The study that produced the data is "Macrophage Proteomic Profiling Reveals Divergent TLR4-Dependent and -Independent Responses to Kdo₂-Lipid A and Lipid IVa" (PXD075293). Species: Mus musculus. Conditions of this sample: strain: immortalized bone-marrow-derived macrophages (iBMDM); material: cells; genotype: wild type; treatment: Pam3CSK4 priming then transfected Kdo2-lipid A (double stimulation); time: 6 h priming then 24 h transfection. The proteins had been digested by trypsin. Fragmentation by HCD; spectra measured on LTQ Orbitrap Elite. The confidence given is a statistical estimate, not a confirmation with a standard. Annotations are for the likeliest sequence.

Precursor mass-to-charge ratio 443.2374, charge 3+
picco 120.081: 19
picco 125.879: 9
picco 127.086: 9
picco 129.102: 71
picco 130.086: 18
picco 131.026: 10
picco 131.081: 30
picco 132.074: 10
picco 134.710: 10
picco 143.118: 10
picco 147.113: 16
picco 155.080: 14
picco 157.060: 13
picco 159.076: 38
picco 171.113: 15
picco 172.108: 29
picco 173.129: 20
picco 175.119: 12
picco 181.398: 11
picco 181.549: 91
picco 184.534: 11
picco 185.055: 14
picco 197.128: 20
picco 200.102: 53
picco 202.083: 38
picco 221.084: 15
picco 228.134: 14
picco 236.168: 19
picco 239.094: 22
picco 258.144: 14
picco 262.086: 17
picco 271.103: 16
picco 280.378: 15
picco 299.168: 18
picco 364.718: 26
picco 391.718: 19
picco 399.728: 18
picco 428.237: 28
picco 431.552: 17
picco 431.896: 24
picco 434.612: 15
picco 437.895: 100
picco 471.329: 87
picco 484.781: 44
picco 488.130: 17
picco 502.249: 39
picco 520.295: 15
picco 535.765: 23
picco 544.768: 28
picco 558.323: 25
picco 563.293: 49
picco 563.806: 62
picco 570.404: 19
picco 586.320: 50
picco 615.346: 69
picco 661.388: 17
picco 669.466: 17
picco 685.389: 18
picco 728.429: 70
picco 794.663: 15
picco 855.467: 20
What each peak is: 147.11: y1 +K; 661.39: y6; 399.73: y7²⁺ +H; 855.47: y8 +G; 428.24: y8²⁺; 484.78: y9²⁺ +L; 520.30: y10²⁺ +A; 563.81: y11²⁺ +S; 202.08: b2 +SN; 129.10: y1-H2O; 130.09: y1-NH3; 185.06: b2-NH3; 271.10: b3-H2O
Plausible peptides:
- SNSALGHVNSTIK [99%]
Chemical formula: C55H94N18O20
Theoretical neutral mass: 1326.6892 Da
Share of listed intensity explained: 23%
Bond coverage: 7 of 12
From protein: Reticulon-4 (Rtn4, Q99P72)
Residues: 1062-1074
Observed mass: 1326.690 Da
Peptide ends: one end was not made by the enzyme
Order taken from the database: S1-N2, V8-I12